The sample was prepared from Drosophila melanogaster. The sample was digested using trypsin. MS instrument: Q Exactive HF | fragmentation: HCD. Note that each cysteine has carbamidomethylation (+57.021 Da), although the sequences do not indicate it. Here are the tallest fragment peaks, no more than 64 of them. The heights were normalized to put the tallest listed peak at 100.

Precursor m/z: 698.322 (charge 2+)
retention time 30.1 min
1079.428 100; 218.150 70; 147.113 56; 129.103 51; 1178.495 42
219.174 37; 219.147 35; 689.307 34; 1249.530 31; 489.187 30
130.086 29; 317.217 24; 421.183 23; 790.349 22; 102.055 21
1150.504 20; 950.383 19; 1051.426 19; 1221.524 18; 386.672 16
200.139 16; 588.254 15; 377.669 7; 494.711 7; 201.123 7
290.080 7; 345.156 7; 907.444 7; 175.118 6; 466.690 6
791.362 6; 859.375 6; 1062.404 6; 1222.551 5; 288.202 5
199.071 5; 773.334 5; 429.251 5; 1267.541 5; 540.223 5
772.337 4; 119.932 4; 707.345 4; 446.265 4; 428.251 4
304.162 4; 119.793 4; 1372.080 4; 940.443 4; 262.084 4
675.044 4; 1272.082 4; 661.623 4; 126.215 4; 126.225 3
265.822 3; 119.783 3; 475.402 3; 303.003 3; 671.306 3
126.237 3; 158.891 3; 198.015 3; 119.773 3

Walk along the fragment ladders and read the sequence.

The precursor appears at m/z 698.322 with charge 2+; its neutral mass is 1394.629 Da.

Stepping through the y ions from the C-terminus, beginning from water plus a proton (19.018):
y1 147.113: +128.095 = K
y2 218.150: +71.037 = A
y3 317.217: +99.067 = V
y4 446.265: +129.048 = E
y6 707.345: +261.080 = perhaps C(+57.02) + T, or M(+15.99) + N (order unknown)
y8 907.444: +200.099 = perhaps A + E, or L/I + S, or T + V (order unknown)
Remainder from the last y ion to MH+: 488.19 = residues not identified by this step

Start at 1.007 (a proton) and follow the b series from the N-terminus:
b? 489.187: +488.180 = residues not identified by this step
b? 588.254: +99.067 = V
b? 689.307: +101.053 = T
b? 790.349: +101.042 = T
b? 950.383: +160.034 = C(+57.02)
b? 1079.428: +129.045 = E
b? 1178.495: +99.067 = V
b? 1249.530: +71.035 = A
How far from the last b ion to MH+ minus water? 128.10 = K

That gives <gap 488.180>VTTCEVAK; these steps do not settle the rest.

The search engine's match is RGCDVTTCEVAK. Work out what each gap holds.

The gap of 488.180 is RGC[Carbamidomethyl]D, calculated 488.180.
Peptide mass: 1394.628 Da (calculated).

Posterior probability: 99%
Assigned peaks:
147.113 y1
218.150 y2
317.217 y3
446.265 y4
707.345 y6
907.444 y8
489.187 b4
588.254 b5
689.307 b6
345.156 b6 2+
790.349 b7
950.383 b8
1079.428 b9
540.223 b9 2+
1178.495 b10
1249.530 b11
129.103 y1-H2O
130.086 y1-NH3
200.139 y2-H2O
201.123 y2-NH3
428.251 y4-H2O
791.362 y7-NH3
1221.524 y11-H2O
671.306 b6-H2O
772.337 b7-H2O
773.334 b7-NH3
386.672 b7-H2O 2+
466.690 b8-H2O 2+
1062.404 b9-NH3
1051.426 a9
1150.504 a10
262.084 TC internal
290.080 CE internal
102.055 immonium E